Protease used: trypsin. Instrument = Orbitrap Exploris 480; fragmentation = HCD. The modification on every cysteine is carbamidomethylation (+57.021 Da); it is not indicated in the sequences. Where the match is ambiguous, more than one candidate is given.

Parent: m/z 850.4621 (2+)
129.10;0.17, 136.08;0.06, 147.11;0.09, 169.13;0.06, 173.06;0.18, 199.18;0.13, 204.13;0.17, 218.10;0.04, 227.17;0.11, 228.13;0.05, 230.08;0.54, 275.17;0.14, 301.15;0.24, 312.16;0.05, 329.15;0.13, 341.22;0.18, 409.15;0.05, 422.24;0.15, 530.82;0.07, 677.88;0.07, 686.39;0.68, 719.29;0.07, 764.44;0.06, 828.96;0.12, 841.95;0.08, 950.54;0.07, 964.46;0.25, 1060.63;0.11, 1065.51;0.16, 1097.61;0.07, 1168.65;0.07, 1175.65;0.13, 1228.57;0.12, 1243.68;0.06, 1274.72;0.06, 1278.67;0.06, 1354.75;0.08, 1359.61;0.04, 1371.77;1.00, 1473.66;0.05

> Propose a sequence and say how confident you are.
(carb)-EGVPVDQQRLIFAGK
Est. probability: 90%
Close rivals: -

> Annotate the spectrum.
1371.77 = y12, 686.39 = y12^2, 230.08 = b2, 301.15 = a3, 173.06 = b1, 204.13 = y2, 129.10 = y1-18, 422.24 = y4, 275.17 = y3, 199.18 = internal LI-28, 1175.65 = y10, 329.15 = b3, 227.17 = internal LI, 1060.63 = y9, 147.11 = y1, 841.95 = precursor-17^2, 1354.75 = y12-17, 677.88 = y12-17^2, 530.82 = y9^2, 1278.67 = b11, 1274.72 = y11, 764.44 = y14^2, 312.16 = internal PVD

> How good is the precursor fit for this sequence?
m/z (calc) = 850.4599; error = +2.5 ppm.

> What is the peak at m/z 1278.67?
The ion observed at m/z 1278.67 is b11. It represents the first 11 residues (EGVPVDQQRLI), charge 1+.